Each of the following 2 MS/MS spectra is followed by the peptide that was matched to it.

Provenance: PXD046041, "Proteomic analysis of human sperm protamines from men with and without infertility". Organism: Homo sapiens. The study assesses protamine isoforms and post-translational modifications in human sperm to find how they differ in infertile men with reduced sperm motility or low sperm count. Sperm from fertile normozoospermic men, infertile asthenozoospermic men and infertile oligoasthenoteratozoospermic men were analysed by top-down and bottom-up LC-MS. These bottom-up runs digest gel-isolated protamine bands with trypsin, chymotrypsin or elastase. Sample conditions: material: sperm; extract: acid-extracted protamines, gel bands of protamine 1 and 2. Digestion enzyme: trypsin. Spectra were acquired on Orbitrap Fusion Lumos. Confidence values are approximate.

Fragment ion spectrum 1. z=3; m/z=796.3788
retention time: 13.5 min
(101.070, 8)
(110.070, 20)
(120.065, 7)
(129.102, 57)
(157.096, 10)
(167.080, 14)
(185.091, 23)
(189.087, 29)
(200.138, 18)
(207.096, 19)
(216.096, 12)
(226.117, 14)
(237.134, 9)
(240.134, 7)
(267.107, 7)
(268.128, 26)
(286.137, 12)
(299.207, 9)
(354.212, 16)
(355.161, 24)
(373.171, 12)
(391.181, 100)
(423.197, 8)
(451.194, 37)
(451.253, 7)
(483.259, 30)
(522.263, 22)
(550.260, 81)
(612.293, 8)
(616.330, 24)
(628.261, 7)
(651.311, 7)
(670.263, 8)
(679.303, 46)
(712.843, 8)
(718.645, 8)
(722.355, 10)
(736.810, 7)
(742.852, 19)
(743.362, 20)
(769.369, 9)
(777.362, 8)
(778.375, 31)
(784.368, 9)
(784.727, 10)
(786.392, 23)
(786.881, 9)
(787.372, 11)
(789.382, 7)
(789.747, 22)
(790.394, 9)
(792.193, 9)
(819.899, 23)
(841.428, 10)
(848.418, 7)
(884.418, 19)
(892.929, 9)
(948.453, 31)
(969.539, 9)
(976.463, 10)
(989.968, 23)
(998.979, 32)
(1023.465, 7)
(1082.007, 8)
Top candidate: AKVTSEPQKPNEDVDEQTPSTS [99%]
Chemical formula: C98H159N27O42
Matched intensity: 40%
Protein match: Uncharacterized protein CXorf51A (CXorf51A, A0A1B0GTR3)
Organism: Homo sapiens
Order not fixed by the main ion series: A1-K2, T4-E6, P7-Q8, P10-D13, V14-D15, P19-S20, T21-S22
Labelled peaks: 101.070 -> imm(Q); 189.087 -> y2-H2O; 200.138 -> b2; 207.096 -> y2; 268.128 -> int TPS-H2O; 286.137 -> int TPS; 299.207 -> b3; 354.212 -> int PQK; 355.161 -> int EPQ; 373.171 -> y4-H2O; 391.181 -> y4; 616.330 -> b6; 670.263 -> int PNEDVD; 712.843 -> b13 2+; 819.899 -> b15 2+; 841.428 -> b8; 884.418 -> b16 2+; 948.453 -> b17 2+; 969.539 -> b9; 989.968 -> b18-H2O 2+; 998.979 -> b18 2+; 1082.007 -> b20-H2O 2+

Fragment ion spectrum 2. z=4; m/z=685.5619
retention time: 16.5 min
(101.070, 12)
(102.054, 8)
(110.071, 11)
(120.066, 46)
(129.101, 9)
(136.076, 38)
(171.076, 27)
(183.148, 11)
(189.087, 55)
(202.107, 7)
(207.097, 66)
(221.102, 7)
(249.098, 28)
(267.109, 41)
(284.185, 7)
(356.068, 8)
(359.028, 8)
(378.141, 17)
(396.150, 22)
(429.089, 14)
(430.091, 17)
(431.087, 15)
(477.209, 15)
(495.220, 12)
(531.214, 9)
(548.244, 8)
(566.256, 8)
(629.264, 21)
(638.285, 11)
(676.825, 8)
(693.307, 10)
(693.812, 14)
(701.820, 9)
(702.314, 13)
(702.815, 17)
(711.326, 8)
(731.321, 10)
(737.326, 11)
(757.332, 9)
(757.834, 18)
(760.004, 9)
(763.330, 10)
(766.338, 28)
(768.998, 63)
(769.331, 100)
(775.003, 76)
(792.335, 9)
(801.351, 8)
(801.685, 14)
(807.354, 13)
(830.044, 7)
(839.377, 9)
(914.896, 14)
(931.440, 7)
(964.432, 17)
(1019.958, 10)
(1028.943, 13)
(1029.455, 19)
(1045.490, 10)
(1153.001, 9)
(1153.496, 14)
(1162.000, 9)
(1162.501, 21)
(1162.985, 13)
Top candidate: EHEVAQDDHLTQQYNEDRNPIST [99%]
Chemical formula: C113H171N35O45
Matched intensity: 57%
Protein match: Semenogelin-2 (SEMG2, Q02383)
Organism: Homo sapiens
Order not fixed by the main ion series: E1-H2, Q6-H9, L10-T11, E16-N19
Labelled peaks: 101.070 -> imm(Q); 102.054 -> a1; 110.071 -> imm(H); 120.066 -> y1; 136.076 -> imm(Y); 189.087 -> y2-H2O; 207.097 -> y2; 249.098 -> b2-H2O; 267.109 -> b2; 378.141 -> b3-H2O; 396.150 -> b3; 477.209 -> b4-H2O; 495.220 -> b4; 531.214 -> b9 2+; 548.244 -> b5-H2O; 566.256 -> b5; 638.285 -> b11 2+; 693.307 -> b12-H2O 2+; 693.812 -> b12-H2O 2+ isotope; 702.314 -> b12 2+; 702.815 -> b12 2+ isotope; 757.332 -> b13-H2O 2+; 757.834 -> b13-NH3 2+; 766.338 -> b13 2+; 775.003 -> b19 3+; 807.354 -> b20 3+; 931.440 -> y8; 1045.490 -> y9; 1153.001 -> b19-H2O 2+; 1153.496 -> b19-NH3 2+; 1162.000 -> b19 2+; 1162.501 -> b19 2+ isotope